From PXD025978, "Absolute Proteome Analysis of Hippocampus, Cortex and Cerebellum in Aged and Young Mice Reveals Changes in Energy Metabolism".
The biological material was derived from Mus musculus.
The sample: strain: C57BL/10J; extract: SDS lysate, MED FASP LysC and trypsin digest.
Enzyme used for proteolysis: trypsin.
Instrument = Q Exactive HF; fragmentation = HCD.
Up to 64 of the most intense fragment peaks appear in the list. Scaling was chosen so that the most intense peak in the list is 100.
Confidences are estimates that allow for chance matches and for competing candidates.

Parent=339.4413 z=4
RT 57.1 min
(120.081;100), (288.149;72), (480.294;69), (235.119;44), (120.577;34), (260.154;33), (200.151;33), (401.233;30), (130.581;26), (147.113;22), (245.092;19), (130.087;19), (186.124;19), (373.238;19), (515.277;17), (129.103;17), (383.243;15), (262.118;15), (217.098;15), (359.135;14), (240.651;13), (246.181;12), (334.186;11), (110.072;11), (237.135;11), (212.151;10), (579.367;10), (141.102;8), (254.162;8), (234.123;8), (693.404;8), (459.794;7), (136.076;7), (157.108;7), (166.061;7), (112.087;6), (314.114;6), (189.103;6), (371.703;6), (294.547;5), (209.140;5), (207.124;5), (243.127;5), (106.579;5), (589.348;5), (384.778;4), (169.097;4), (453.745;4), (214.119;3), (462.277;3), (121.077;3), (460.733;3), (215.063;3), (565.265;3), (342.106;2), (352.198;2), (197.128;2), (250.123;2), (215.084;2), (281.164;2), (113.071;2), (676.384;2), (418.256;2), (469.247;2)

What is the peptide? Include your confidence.
RMLNFNVPHVK
Match confidence: very strong

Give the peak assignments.
147.113 y1, 246.181 y2, 383.243 y3, 480.294 y4, 240.651 y4(2+), 579.367 y5, 693.404 y6, 288.149 b2, 401.233 b3, 515.277 b4, 129.103 y1-H2O, 130.087 y1-NH3, 676.384 y6-NH3, 469.247 y8-NH3(2+), 260.154 a2, 373.238 a3, 186.124 internal NV-CO, 197.128 internal VP, 207.124 internal PH-CO, 209.140 internal HV-CO, 214.119 internal NV, 234.123 internal NF-CO, 235.119 internal PH, 237.135 internal HV, 262.118 internal NF, 334.186 internal VPH, 110.072 imm(H), 112.087 imm(R-NH3), 120.081 imm(F)

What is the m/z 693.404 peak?
The identity of the m/z 693.404 peak is y6: the last 6 residues (NVPHVK), charge 1+.